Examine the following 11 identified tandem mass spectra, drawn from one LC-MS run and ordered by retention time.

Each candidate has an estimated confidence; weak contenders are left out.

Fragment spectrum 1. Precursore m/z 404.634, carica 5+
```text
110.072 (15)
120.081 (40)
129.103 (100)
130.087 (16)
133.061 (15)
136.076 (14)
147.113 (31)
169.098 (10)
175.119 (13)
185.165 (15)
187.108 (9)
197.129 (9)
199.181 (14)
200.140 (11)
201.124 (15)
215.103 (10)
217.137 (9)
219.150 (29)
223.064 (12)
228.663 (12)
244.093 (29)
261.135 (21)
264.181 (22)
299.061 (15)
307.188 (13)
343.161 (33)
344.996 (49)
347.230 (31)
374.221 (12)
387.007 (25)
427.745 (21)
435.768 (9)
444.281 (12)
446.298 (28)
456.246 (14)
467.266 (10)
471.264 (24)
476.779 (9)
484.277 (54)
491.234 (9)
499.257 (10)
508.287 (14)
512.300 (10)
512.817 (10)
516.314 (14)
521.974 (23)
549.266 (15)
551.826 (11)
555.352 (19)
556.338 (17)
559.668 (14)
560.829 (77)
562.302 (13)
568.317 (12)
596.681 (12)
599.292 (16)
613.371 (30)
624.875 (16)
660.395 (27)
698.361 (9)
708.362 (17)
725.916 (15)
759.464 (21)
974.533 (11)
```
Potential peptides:
#1 VDQIIMAKPAGGPKPPSGKK	99%
Peaks accounted for:
| m/z | ion |
|---|---|
| 147.113 | y1 +K |
| 516.314 | y5 |
| 613.371 | y6 +P |
| 307.188 | y6(2+) |
| 476.779 | y10(2+) |
| 512.300 | y11(2+) +A |
| 560.829 | y12(2+) +P |
| 374.221 | y12(3+) |
| 624.875 | y13(2+) +K |
| 660.395 | y14(2+) +A |
| 725.916 | y15(2+) +M |
| 484.277 | y15(3+) |
| 521.974 | y16(3+) +I |
| 559.668 | y17(3+) +I |
| 215.103 | b2 +VD |
| 343.161 | b3 +Q |
| 456.246 | b4 +I |
| 129.103 | y1-H2O |
| 130.087 | y1-NH3 |
| 551.826 | y12-H2O(2+) |
| 187.108 | a2 |
| 467.266 | PPSGK internal |
| 508.287 | PAGGPK internal |

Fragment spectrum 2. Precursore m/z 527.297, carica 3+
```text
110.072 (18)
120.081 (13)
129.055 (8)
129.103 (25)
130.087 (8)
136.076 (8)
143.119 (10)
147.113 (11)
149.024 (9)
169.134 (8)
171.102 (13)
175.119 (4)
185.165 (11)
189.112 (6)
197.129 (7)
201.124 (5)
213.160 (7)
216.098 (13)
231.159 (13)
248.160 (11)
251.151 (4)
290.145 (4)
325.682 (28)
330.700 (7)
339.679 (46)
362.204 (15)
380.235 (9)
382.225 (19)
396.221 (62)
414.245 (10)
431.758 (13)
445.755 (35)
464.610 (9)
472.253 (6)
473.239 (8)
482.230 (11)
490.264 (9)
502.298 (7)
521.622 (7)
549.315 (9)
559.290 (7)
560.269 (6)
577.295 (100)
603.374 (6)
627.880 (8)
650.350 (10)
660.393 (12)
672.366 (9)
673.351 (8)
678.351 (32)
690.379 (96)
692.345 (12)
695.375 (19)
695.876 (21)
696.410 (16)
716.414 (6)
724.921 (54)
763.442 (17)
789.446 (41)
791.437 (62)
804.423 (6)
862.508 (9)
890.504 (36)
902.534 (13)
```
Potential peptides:
#1 MGHRPVLVLSQNTK	99%
Peaks accounted for:
| m/z | ion |
|---|---|
| 147.113 | y1 +K |
| 248.160 | y2 +T |
| 362.204 | y3 +N |
| 490.264 | y4 +Q |
| 577.295 | y5 +S |
| 690.379 | y6 +L |
| 789.446 | y7 +V |
| 902.534 | y8 +L |
| 627.880 | y11(2+) +RPV |
| 696.410 | y12(2+) +H |
| 464.610 | y12(3+) |
| 724.921 | y13(2+) +G |
| 482.230 | b4 |
| 290.145 | b5(2+) +P |
| 678.351 | b6 +V |
| 339.679 | b6(2+) |
| 791.437 | b7 +L |
| 396.221 | b7(2+) |
| 890.504 | b8 +V |
| 445.755 | b8(2+) |
| 502.298 | b9(2+) +L |
| 129.103 | y1-H2O |
| 130.087 | y1-NH3 |
| 472.253 | y4-H2O |
| 473.239 | y4-NH3 |
| 559.290 | y5-H2O |
| 560.269 | y5-NH3 |
| 672.366 | y6-H2O |
| 673.351 | y6-NH3 |
| 716.414 | y13-NH3(2+) |
| 763.442 | a7 |
| 862.508 | a8 |
| 521.622 | precursor-NH3(3+) |
| 169.134 | PV-CO internal |
| 185.165 | VL-CO internal |
| 197.129 | PV internal |
| 201.124 | LS internal |
| 213.160 | VL internal |
| 216.098 | SQ internal |
| 110.072 | immonium H |

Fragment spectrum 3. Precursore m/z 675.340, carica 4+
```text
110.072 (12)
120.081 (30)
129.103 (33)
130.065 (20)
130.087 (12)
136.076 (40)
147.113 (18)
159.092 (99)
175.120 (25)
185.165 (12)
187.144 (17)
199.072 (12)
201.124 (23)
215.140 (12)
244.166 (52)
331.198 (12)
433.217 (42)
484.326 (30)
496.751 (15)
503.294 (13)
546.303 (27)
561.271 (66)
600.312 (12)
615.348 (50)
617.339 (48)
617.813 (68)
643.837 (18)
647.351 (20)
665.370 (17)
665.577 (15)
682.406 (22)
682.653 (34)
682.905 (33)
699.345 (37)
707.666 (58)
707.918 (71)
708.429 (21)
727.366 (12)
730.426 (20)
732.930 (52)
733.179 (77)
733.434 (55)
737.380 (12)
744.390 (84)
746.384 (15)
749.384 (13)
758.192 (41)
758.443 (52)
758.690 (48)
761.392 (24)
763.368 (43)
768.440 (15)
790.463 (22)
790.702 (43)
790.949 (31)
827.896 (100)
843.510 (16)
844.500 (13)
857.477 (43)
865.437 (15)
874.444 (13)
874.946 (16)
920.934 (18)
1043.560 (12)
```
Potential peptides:
#1 RPESSAHVQELYQEWLEGINSPK as its M+1 isotope	90%
Peaks accounted for:
| m/z | ion |
|---|---|
| 147.113 | y1 +K |
| 244.166 | y2 +P |
| 331.198 | y3 +S |
| 615.348 | y6 +GIN |
| 744.390 | y7 +E |
| 857.477 | y8 +L |
| 1043.560 | y9 +W |
| 496.751 | b9(2+) |
| 561.271 | b10(2+) +E |
| 617.813 | b11(2+) +L |
| 699.345 | b12(2+) +Y |
| 763.368 | b13(2+) +Q |
| 827.896 | b14(2+) +E |
| 920.934 | b15(2+) +W |
| 129.103 | y1-H2O |
| 130.087 | y1-NH3 |
| 727.366 | y7-NH3 |
| 110.072 | immonium H |
| 136.076 | immonium Y |
| 159.092 | immonium W |

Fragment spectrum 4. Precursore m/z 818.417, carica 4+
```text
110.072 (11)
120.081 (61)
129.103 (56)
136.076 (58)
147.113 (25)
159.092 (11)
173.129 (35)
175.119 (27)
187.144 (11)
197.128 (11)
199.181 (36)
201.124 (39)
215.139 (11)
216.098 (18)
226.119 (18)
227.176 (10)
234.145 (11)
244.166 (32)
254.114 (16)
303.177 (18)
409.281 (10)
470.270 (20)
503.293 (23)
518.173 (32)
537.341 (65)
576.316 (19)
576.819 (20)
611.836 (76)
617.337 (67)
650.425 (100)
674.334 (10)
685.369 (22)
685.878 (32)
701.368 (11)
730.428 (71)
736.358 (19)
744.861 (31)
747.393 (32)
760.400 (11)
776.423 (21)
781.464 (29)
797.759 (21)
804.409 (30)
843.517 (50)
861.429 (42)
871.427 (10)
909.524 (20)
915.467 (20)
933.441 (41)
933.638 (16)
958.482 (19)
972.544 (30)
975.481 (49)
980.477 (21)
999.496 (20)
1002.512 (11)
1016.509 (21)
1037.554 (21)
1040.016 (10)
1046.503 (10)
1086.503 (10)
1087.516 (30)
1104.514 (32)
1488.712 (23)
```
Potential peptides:
#1 [Acetyl]-LAALQLMQQNASQLETPSSLENGGPSSLESK	90%
Peaks accounted for:
| m/z | ion |
|---|---|
| 147.113 | y1 +K |
| 234.145 | y2 +S |
| 747.393 | y7 |
| 804.409 | y8 +G |
| 861.429 | y9 +G |
| 975.481 | y10 +N |
| 1104.514 | y11 +E |
| 1488.712 | y15 |
| 744.861 | y15(2+) |
| 980.477 | y19(2+) |
| 129.103 | y1-H2O |
| 1086.503 | y11-H2O |

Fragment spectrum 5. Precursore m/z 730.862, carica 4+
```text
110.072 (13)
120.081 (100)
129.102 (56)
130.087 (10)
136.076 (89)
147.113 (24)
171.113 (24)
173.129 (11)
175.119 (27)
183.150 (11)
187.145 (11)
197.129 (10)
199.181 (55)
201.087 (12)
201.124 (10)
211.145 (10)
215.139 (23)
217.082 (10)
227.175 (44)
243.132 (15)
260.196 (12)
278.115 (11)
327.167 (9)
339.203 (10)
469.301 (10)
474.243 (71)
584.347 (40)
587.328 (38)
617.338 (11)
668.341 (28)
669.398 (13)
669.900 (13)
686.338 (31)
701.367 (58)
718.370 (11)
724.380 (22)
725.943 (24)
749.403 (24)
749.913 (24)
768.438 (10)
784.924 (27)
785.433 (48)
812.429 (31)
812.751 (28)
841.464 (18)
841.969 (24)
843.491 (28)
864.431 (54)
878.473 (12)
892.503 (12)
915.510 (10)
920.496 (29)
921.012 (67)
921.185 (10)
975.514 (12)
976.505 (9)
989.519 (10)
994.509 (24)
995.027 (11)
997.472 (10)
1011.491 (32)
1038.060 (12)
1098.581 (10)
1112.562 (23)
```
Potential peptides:
#1 LIIEVDEYSSNPTQAFTFYNINQGR as its M+1 isotope	90%
Peaks accounted for:
| m/z | ion |
|---|---|
| 175.119 | y1 +R |
| 474.243 | y4 +NQG |
| 587.328 | y5 +I |
| 701.367 | y6 +N |
| 864.431 | y7 +Y |
| 1011.491 | y8 +F |
| 1112.562 | y9 +T |
| 227.175 | b2 +LI |
| 469.301 | b4 +IE |
| 812.429 | b7 +VDE |
| 975.514 | b8 +Y |
| 199.181 | a2 |
| 215.139 | IE-CO internal |
| 243.132 | IE internal |
| 278.115 | YN internal |
| 327.167 | PTQ internal |
| 120.081 | immonium F |
| 136.076 | immonium Y |

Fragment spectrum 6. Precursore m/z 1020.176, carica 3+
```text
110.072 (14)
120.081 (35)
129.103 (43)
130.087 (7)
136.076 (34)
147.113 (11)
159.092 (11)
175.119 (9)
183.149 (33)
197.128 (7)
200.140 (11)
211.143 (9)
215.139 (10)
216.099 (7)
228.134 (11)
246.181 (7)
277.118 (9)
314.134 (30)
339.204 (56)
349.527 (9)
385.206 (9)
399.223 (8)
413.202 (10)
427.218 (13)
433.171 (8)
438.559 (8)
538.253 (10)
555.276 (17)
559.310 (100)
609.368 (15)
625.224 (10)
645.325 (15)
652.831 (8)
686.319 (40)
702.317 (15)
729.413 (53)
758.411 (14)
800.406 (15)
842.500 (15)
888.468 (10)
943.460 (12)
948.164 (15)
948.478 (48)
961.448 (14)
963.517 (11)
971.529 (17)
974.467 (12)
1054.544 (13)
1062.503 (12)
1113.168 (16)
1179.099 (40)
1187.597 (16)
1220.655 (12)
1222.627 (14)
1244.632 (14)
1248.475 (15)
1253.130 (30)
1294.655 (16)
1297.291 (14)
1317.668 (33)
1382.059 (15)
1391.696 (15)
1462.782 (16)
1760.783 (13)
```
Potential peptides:
#1 TDPIQM[Oxidation]PYGDVLIHAGDFTELGLPSEVK	90%
Peaks accounted for:
| m/z | ion |
|---|---|
| 147.113 | y1 +K |
| 246.181 | y2 +V |
| 559.310 | y5 +PSE |
| 729.413 | y7 +GL |
| 842.500 | y8 +L |
| 971.529 | y9 +E |
| 1391.696 | y13 |
| 800.406 | y15(2+) +HA |
| 1179.099 | y22(2+) |
| 314.134 | b3 +TDP |
| 427.218 | b4 +I |
| 555.276 | b5 +Q |
| 702.317 | b6 +M[Oxidation] |
| 129.103 | y1-H2O |
| 130.087 | y1-NH3 |
| 1317.668 | y12-NH3 |
| 538.253 | b5-NH3 |
| 399.223 | a4 |
| 183.149 | PI-CO internal |
| 211.143 | PI internal |
| 339.204 | PIQ internal |
| 385.206 | GDVL internal |
| 413.202 | PSEV internal |
| 433.171 | PYGD internal |
| 645.325 | PYGDVL internal |
| 110.072 | immonium H |
| 120.081 | immonium F |
| 136.076 | immonium Y |

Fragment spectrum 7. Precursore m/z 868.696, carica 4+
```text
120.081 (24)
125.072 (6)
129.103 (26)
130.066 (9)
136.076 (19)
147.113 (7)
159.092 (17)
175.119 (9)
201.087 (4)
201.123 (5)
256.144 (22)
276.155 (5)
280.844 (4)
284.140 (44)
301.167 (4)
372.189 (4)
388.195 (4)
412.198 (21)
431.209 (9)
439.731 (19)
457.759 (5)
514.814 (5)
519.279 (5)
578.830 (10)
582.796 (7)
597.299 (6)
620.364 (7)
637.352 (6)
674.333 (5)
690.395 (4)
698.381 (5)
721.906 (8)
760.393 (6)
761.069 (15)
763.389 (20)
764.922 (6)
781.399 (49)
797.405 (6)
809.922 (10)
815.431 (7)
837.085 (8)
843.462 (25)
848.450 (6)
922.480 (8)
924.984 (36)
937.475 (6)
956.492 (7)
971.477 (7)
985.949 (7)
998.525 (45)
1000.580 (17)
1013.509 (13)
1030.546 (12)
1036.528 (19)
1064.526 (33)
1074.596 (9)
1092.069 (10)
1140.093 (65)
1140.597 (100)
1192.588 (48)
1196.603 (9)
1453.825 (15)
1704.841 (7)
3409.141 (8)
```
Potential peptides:
#1 GFRIYGSPWQPWFYGWGFNLPRGQALLEK as its M+1 isotope	90%
Peaks accounted for:
| m/z | ion |
|---|---|
| 147.113 | y1 +K |
| 276.155 | y2 +E |
| 721.906 | y13(2+) |
| 843.462 | y15(2+) +GW |
| 924.984 | y16(2+) +Y |
| 998.525 | y17(2+) +F |
| 1140.093 | y19(2+) +PW |
| 760.393 | y19(3+) |
| 637.352 | b5 |
| 781.399 | b7 +GS |
| 439.731 | b8(2+) +P |
| 1064.526 | b9 +W |
| 1192.588 | b10 +Q |
| 129.103 | y1-H2O |
| 130.066 | y2-NH3(2+) |
| 763.389 | b7-H2O |
| 431.209 | b8-NH3(2+) |
| 256.144 | PW-CO internal |
| 284.140 | PW internal |
| 412.198 | PWQ internal |
| 120.081 | immonium F |
| 136.076 | immonium Y |
| 159.092 | immonium W |
| 1140.597 | y19(2+)+i |

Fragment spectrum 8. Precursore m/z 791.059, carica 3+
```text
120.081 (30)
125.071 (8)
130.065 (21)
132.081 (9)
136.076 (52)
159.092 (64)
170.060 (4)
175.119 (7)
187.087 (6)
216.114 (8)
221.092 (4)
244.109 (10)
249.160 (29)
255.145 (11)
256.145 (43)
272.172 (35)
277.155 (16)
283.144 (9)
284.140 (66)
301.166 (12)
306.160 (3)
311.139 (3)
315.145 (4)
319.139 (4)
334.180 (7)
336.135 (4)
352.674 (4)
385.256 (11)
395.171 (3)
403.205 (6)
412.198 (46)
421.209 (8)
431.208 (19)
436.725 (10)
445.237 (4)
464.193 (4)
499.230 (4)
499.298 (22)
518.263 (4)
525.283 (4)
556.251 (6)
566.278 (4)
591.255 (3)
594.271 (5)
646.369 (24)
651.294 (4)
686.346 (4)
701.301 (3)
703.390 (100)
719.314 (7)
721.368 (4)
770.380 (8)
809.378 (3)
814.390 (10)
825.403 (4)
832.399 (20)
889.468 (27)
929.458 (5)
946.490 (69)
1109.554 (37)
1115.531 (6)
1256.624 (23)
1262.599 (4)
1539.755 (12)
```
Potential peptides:
#1 IYGSPWQPWFYGWGFNLPR	90%
Peaks accounted for:
| m/z | ion |
|---|---|
| 175.119 | y1 +R |
| 272.172 | y2 +P |
| 385.256 | y3 +L |
| 499.298 | y4 +N |
| 646.369 | y5 +F |
| 703.390 | y6 +G |
| 889.468 | y7 +W |
| 445.237 | y7(2+) |
| 946.490 | y8 +G |
| 1109.554 | y9 +Y |
| 1256.624 | y10 +F |
| 1539.755 | y12 +PW |
| 770.380 | y12(2+) |
| 277.155 | b2 +IY |
| 334.180 | b3 +G |
| 421.209 | b4 +S |
| 518.263 | b5 +P |
| 832.399 | b7 +WQ |
| 929.458 | b8 +P |
| 1115.531 | b9 +W |
| 1262.599 | b10 +F |
| 255.145 | y2-NH3 |
| 436.725 | y7-NH3(2+) |
| 814.390 | b7-H2O |
| 249.160 | a2 |
| 216.114 | GW-CO internal |
| 221.092 | YG internal |
| 244.109 | GW internal |
| 256.145 | PW-CO internal |
| 283.144 | FY-CO internal |
| 284.140 | PW internal |
| 311.139 | FY internal |
| 315.145 | WQ internal |
| 319.139 | GFN internal |
| 412.198 | PWQ internal |
| 431.208 | PWF internal |
| 464.193 | YGWG internal |
| 499.230 | SPWQ internal |
| 594.271 | PWFY internal |
| 651.294 | PWFYG internal |
| 120.081 | immonium F |
| 136.076 | immonium Y |
| 159.092 | immonium W |

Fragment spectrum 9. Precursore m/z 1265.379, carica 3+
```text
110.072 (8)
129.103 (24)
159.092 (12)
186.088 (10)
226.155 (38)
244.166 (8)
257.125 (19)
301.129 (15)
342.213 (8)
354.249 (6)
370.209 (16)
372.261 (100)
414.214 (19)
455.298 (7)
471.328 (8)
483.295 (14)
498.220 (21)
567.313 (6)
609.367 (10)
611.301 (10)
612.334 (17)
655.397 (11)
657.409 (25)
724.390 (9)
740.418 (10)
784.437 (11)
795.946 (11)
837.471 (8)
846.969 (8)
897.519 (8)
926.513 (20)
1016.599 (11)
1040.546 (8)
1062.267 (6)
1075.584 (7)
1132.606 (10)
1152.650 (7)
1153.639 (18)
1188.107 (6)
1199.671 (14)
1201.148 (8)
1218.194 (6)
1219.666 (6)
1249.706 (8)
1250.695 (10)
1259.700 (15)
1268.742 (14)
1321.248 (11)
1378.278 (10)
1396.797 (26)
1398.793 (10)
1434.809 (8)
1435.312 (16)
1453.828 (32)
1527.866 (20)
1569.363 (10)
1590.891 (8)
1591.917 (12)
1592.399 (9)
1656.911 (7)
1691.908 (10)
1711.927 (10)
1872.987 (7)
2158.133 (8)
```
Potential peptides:
#1 GQALLEKWNLIPEGVDILITHGPPLGFLDWVPKK	90%
Peaks accounted for:
| m/z | ion |
|---|---|
| 372.261 | y3 +PKK |
| 471.328 | y4 +V |
| 657.409 | y5 +W |
| 1396.797 | y12 |
| 1453.828 | y13 +G |
| 1590.891 | y14 +H |
| 795.946 | y14(2+) |
| 1691.908 | y15 +T |
| 1321.248 | y24(2+) |
| 1434.809 | y26(2+) +NL |
| 1527.866 | y27(2+) +W |
| 1591.917 | y28(2+) +K |
| 186.088 | b2 +GQ |
| 257.125 | b3 +A |
| 370.209 | b4 +L |
| 483.295 | b5 +L |
| 612.334 | b6 +E |
| 926.513 | b8 +KW |
| 1040.546 | b9 +N |
| 1153.639 | b10 +L |
| 1199.671 | b22(2+) |
| 1569.363 | b29(2+) |
| 1711.927 | b31(2+) +WV |
| 129.103 | y1-H2O |
| 354.249 | y3-H2O |
| 837.471 | y15-H2O(2+) |
| 1249.706 | b11-NH3 |
| 342.213 | a4 |
| 455.298 | a5 |
| 1259.700 | precursor-NH3(3+) |
| 226.155 | PK internal |
| 301.129 | WN internal |
| 414.214 | WNL internal |
| 498.220 | PEGVD internal |
| 611.301 | PEGVDI internal |
| 110.072 | immonium H |
| 159.092 | immonium W |
| 1435.312 | y26(2+)+i |

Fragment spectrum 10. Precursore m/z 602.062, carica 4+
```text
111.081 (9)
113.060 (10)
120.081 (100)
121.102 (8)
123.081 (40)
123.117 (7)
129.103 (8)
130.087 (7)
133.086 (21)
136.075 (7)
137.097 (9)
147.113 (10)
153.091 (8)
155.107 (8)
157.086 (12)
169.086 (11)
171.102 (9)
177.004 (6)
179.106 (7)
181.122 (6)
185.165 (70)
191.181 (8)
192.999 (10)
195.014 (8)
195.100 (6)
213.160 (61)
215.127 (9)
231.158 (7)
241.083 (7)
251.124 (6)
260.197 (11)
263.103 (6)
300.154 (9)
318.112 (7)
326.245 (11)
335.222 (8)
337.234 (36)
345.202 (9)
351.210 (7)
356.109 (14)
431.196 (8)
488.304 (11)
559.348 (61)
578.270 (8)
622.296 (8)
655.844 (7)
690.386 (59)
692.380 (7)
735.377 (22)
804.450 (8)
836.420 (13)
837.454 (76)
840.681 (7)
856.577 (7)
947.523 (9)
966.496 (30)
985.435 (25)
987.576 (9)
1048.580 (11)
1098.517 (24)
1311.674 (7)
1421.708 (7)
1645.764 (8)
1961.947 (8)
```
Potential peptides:
#1 IVIAGNHELTFDQEFMADLIK as its M+1 isotope	90%
Peaks accounted for:
| m/z | ion |
|---|---|
| 147.113 | y1 +K |
| 260.197 | y2 +I |
| 488.304 | y4 +DL |
| 559.348 | y5 +A |
| 690.386 | y6 +M |
| 837.454 | y7 +F |
| 966.496 | y8 +E |
| 213.160 | b2 +IV |
| 326.245 | b3 +I |
| 947.523 | b9 |
| 1048.580 | b10 +T |
| 655.844 | b12(2+) +FD |
| 129.103 | y1-H2O |
| 130.087 | y1-NH3 |
| 1421.708 | b13-NH3 |
| 185.165 | a2 |
| 263.103 | FD internal |
| 300.154 | ADL internal |
| 318.112 | MAD internal |
| 431.196 | MADL internal |
| 120.081 | immonium F |

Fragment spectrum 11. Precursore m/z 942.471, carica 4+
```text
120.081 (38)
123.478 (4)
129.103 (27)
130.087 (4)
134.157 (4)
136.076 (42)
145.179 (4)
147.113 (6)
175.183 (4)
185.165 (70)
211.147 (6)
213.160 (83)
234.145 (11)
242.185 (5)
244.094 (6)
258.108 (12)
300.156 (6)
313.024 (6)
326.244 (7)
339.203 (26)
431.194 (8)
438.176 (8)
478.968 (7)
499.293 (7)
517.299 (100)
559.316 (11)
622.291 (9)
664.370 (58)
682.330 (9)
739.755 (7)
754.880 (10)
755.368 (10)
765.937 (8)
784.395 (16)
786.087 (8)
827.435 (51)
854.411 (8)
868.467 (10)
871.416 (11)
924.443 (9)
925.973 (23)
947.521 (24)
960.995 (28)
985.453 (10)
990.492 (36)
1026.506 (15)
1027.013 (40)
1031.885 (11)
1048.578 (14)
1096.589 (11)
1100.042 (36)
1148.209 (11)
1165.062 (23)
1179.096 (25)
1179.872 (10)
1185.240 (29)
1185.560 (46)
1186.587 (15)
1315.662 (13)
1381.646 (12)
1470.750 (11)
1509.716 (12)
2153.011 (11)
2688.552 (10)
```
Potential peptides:
#1 IVIAGNHELTFDQEFMADLIKQ[Deamidated]DFYYFPSVSK	85%
#2 IVIAGNHELTFDQEFMADLIKQDFYYFPSVSK as its M+1 isotope	15%
Peaks accounted for (first sequence):
| m/z | ion |
|---|---|
| 147.113 | y1 +K |
| 234.145 | y2 +S |
| 517.299 | y5 +PSV |
| 664.370 | y6 +F |
| 827.435 | y7 +Y |
| 990.492 | y8 +Y |
| 1381.646 | y11 +Q[Deamidated]DF |
| 1509.716 | y12 +K |
| 755.368 | y12(2+) |
| 868.467 | y14(2+) +LI |
| 925.973 | y15(2+) +D |
| 1027.013 | y17(2+) +MA |
| 1165.062 | y19(2+) +EF |
| 1185.560 | y30(3+) |
| 213.160 | b2 +IV |
| 326.244 | b3 +I |
| 947.521 | b9 |
| 1048.578 | b10 +T |
| 784.395 | b14(2+) |
| 1315.662 | b23(2+) |
| 129.103 | y1-H2O |
| 130.087 | y1-NH3 |
| 499.293 | y5-H2O |
| 185.165 | a2 |
| 242.185 | IK internal |
| 244.094 | DQ internal |
| 258.108 | QE internal |
| 300.156 | ADL internal |
| 431.194 | MADL internal |
| 438.176 | GNHE internal |
| 120.081 | immonium F |
| 136.076 | immonium Y |

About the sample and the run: Sample source (organism): Homo sapiens. The proteins had been digested by trypsin. How were the ions fragmented? By HCD.